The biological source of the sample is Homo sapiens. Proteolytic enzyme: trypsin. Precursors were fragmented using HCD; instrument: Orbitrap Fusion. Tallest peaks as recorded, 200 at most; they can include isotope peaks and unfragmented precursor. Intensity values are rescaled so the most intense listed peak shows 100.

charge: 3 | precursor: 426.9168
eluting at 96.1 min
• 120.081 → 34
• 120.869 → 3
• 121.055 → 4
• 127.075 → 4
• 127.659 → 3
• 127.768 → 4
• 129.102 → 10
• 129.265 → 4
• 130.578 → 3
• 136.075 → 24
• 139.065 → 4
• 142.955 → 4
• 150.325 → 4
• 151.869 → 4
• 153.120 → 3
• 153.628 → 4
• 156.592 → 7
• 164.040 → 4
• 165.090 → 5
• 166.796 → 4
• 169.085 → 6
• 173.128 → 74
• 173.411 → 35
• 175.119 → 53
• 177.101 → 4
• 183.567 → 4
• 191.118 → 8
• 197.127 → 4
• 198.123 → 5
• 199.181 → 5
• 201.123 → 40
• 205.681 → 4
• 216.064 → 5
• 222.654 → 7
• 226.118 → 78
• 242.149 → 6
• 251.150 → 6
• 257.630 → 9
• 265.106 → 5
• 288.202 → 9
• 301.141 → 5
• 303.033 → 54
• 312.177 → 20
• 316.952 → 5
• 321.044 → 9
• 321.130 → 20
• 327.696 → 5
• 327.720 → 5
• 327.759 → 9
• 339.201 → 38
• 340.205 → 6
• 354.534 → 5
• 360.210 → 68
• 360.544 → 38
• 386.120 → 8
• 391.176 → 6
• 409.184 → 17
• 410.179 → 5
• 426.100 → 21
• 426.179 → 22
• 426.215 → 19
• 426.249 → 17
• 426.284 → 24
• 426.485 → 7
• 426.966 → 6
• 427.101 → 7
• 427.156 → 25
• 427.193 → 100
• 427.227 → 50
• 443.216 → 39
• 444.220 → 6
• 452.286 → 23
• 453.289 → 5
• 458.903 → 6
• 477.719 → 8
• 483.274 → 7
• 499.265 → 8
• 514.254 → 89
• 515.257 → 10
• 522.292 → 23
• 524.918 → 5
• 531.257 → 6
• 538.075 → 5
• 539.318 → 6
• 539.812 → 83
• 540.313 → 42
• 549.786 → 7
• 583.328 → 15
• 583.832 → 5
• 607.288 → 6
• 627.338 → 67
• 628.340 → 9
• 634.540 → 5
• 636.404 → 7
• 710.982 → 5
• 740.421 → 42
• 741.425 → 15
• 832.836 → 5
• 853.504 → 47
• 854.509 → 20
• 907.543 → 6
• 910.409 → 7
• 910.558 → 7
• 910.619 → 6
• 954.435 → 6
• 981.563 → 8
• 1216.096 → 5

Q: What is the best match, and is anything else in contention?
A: ISPQLLLAMHR
Est. probability: 0.99

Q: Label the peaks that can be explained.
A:
* 156.592 = y2^2
* 173.128 = a2
* 175.119 = y1
* 198.123 = int(PQ-CO)
* 201.123 = b2
* 226.118 = int(PQ)
* 242.149 = int(QL)
* 257.630 = y4^2
* 312.177 = y2
* 339.201 = int(PQL)
* 340.205 = int(PQL) iso1
* 360.210 = y9^3
* 360.544 = y9^3 iso1
* 443.216 = y3
* 444.220 = y3 iso1
* 452.286 = int(PQLL)
* 453.289 = int(PQLL) iso1
* 514.254 = y4
* 515.257 = y4 iso1
* 522.292 = b5-NH3
* 539.318 = b5
* 539.812 = y9^2
* 540.313 = y9^2 iso1
* 583.328 = y10^2
* 583.832 = y10^2 iso1
* 627.338 = y5
* 628.340 = y5 iso1
* 636.404 = int(PQLLLA)
* 740.421 = y6
* 741.425 = y6 iso1
* 853.504 = y7
* 854.509 = y7 iso1
* 981.563 = y8